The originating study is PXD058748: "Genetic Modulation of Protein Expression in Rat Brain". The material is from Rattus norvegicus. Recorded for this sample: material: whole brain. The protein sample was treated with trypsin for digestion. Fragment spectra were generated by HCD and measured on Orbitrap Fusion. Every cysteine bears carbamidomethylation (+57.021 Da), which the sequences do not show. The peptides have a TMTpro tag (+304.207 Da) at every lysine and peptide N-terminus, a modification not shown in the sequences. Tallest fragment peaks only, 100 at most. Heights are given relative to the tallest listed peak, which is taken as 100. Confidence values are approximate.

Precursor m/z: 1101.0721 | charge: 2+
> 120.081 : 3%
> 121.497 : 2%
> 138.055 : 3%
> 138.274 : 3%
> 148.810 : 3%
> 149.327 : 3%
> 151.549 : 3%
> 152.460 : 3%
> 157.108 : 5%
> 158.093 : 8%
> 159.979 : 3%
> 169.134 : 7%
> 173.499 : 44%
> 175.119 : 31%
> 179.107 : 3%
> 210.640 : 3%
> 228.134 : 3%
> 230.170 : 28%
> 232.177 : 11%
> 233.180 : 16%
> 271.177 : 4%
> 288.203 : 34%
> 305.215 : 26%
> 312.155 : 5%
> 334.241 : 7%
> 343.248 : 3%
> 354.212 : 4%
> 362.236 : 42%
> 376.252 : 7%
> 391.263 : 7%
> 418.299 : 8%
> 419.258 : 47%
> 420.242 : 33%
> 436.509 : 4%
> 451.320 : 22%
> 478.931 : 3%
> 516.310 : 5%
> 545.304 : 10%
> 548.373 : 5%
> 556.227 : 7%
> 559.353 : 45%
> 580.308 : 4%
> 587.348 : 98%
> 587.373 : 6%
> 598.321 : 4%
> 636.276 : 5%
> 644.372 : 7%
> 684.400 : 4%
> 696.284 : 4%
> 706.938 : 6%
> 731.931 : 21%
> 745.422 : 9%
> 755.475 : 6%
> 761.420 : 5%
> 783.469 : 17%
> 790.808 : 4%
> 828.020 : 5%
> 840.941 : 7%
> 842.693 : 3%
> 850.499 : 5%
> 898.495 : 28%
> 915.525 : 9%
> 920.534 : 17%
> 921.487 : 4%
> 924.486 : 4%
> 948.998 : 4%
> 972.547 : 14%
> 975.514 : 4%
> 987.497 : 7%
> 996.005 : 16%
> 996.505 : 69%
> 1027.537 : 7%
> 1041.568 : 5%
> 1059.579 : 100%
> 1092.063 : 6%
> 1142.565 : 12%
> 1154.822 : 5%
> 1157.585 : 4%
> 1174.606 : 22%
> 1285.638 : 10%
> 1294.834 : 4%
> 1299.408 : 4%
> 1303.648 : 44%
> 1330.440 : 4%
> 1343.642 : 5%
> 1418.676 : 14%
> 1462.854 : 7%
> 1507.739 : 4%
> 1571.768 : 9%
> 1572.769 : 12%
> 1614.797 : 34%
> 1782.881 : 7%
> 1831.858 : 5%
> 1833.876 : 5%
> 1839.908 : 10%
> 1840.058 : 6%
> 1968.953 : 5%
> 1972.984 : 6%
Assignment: GGPAPVDEDSGGLTVQELR - near certain
Modified residues: only the fixed ones | Elemental formula: C87[13C]7H154N24[15N]2O34 | Monoisotopic mass: 2200.1296 Da | Error: +0.0 ppm | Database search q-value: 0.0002 | Protein match: RING-type E3 ubiquitin transferase (Zfp598, D3ZR64) | Protein's organism: Rattus norvegicus | Neutral mass: 2200.130 Da
Assignments: 157.11 [y_1-H2O], 158.09 [y_1-NH3], 175.12 [y_1], 228.13 [VQ internal], 271.18 [y_2-NH3], 288.20 [y_2], 305.22 [intact tag], 312.16 [PVD internal], 334.24 [a_1], 362.24 [b_1], 391.26 [a_2], 419.26 [b_2], 516.31 [b_3], 545.30 [y_4], 556.23 [PVDED internal], 559.35 [a_4], 587.35 [b_4], 644.37 [y_5], 684.40 [b_5], 745.42 [y_6], 755.48 [a_6], 783.47 [b_6], 898.50 [b_7], 915.53 [y_8], 972.55 [y_9], 1027.54 [b_8], 1041.57 [y_10-H2O], 1059.58 [y_10], 1092.06 [precursor-H2O^2], 1142.57 [b_9], 1157.59 [y_11-NH3], 1174.61 [y_11], 1285.64 [y_12-H2O], 1303.65 [y_12], 1343.64 [b_12], 1418.68 [y_13], 1614.80 [y_15], 1782.88 [y_17], 1839.91 [y_18]